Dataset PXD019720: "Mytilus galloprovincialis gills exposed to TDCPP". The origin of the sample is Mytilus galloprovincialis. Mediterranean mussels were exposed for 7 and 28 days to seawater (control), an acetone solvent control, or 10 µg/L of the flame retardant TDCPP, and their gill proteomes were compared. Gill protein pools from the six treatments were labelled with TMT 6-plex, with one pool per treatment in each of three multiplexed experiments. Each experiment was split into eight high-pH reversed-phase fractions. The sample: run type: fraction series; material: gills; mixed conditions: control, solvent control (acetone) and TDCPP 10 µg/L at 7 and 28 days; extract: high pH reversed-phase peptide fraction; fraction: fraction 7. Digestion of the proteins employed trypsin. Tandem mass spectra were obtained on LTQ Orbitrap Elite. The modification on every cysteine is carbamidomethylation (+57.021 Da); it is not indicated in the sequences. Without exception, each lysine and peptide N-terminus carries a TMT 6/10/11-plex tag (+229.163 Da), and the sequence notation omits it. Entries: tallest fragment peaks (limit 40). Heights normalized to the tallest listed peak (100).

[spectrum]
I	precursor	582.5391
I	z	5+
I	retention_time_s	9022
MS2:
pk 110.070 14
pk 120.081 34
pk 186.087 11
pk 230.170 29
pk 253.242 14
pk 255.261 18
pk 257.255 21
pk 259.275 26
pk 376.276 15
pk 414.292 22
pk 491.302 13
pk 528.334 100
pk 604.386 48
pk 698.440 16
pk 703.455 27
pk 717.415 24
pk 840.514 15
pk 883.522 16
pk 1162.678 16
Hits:
1. ALNLGQGFPDFKPPQHVIDK (prob. 0.99)
Mass error: +0.4 ppm
Explained intensity: 84%
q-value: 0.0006
Protein: Kynurenine---oxoglutarate transaminase / cysteine-S-conjugate beta-lyase / glutamine (MGAL_10B066677, A0A8B6CIR3)
Precursor neutral mass: 2907.659 Da
Marked peaks: 528.334 -> b3, 604.386 -> y3, 120.081 -> immonium F, 230.170 -> whole tag, 703.455 -> y4, 717.415 -> internal PDFK, 414.292 -> b2, 698.440 -> b5, 883.522 -> b7, 1162.678 -> y8, 840.514 -> y5, 376.276 -> y1, 110.070 -> immonium H, 491.302 -> y2, 186.087 -> internal GQ